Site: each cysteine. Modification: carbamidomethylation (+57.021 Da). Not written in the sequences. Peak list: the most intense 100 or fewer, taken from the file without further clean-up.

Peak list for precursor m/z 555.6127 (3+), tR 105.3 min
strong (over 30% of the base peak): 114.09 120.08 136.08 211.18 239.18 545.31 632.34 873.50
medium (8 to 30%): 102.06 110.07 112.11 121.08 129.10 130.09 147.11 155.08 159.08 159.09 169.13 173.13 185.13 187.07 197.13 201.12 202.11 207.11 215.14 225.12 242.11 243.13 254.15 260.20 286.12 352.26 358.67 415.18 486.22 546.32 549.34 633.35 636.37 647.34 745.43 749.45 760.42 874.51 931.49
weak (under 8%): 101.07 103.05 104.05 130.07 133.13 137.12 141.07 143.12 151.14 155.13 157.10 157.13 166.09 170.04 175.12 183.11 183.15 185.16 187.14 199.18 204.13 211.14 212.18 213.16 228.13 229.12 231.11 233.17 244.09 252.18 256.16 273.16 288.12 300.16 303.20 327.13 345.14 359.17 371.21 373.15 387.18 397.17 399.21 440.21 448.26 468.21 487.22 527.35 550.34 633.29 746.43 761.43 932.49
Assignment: [+43.0058]-VTNGAFTGEISPGMIK (highly likely, 90%)
Modified residues: carbamylation on the N-terminus; Chemical formula: C72H117N19O24S; Monoisotopic mass: 1663.8240 Da; Mass error: -4.6 ppm; Intensity explained: 31%; Bonds covered: 7 of 15; Neutral mass: 1663.816 Da; Stretches of unproven order: V1-T7, G8-E9, G13-M14
Fragment assignments:
| m/z | ion |
|---|---|
| 120.08 | imm. F |
| 632.34 | y6 |
| 545.31 | y5 |
| 102.06 | imm. E |
| 286.12 | int PGM |
| 129.10 | y1-H2O |
| 745.43 | y7 |
| 147.11 | y1 |
| 931.49 | y9 |
| 633.35 | y6+i |
| 260.20 | y2 |
| 546.32 | y5+i |
| 130.09 | y1-NH3 |
| 121.08 | imm. F+i |
| 242.11 | int SPG |
| 399.21 | int PGMI |
| 288.12 | int TGE |
| 373.15 | int SPGM |
| 273.16 | y5^2 |
| 300.16 | int GEI |
| 932.49 | y9+i |
| 104.05 | imm. M |
| 448.26 | y4 |
| 746.43 | y7+i |

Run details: Species: Homo sapiens. Sample conditions: strain: SH-SY5Y; material: cells; genotype: tetracycline-inducible TrkA expression, induced; treatment: NGF, unstimulated control (SILAC mix); method: Q Exactive, triple SILAC labelling; extract: whole proteome, fractionated; silac time points: 0, 24, 48 h; fraction: F9. Peptides were generated by digestion with trypsin. Fragmentation was done with HCD.